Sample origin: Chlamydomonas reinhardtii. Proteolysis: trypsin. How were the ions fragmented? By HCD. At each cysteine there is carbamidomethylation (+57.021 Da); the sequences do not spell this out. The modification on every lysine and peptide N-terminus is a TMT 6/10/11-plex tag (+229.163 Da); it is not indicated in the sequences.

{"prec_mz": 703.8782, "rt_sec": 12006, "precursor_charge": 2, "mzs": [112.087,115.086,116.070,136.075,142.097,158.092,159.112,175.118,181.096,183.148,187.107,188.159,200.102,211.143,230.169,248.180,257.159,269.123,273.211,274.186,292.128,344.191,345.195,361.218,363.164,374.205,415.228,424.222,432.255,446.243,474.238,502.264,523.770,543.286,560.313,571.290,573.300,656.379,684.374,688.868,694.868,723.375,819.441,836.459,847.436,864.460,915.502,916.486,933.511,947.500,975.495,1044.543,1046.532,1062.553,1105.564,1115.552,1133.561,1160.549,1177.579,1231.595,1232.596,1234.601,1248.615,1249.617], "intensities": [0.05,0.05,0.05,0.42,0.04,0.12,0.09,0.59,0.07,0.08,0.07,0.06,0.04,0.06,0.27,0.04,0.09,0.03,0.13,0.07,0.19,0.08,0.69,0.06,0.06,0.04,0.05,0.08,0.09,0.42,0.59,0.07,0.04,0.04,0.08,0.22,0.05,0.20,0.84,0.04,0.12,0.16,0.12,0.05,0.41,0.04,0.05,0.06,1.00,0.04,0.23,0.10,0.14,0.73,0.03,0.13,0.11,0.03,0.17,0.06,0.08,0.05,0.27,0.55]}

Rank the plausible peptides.
- DEPIYQASVR	99%

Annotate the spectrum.
175.12 → y1 +R
274.19 → y2 +V
361.22 → y3 +S
432.26 → y4 +A
560.31 → y5 +Q
723.38 → y6 +Y
836.46 → y7 +I
933.51 → y8 +P
1062.55 → y9 +E
345.20 → b1 +D
474.24 → b2 +E
571.29 → b3 +P
684.37 → b4 +I
847.44 → b5 +Y
975.50 → b6 +Q
1046.53 → b7 +A
1133.56 → b8 +S
158.09 → y1-NH3
257.16 → y2-NH3
344.19 → y3-NH3
415.23 → y4-NH3
543.29 → y5-NH3
915.50 → y8-H2O
916.49 → y8-NH3
1044.54 → y9-H2O
1115.55 → b8-H2O
446.24 → a2
656.38 → a4
819.44 → a5
947.50 → a6
1105.56 → a8
694.87 → p-H2O 2+
159.11 → int SV-CO
183.15 → int PI-CO
187.11 → int SV
200.10 → int QA
211.14 → int PI
292.13 → int YQ
363.16 → int YQA
374.21 → int PIY
502.26 → int PIYQ
573.30 → int PIYQA
112.09 → immonium R-NH3
136.08 → immonium Y
230.17 → cleaved tag

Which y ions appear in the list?
y1, y2, y3, y4, y5, y6, y7, y8 and y9.

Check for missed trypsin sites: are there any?
Zero missed sites.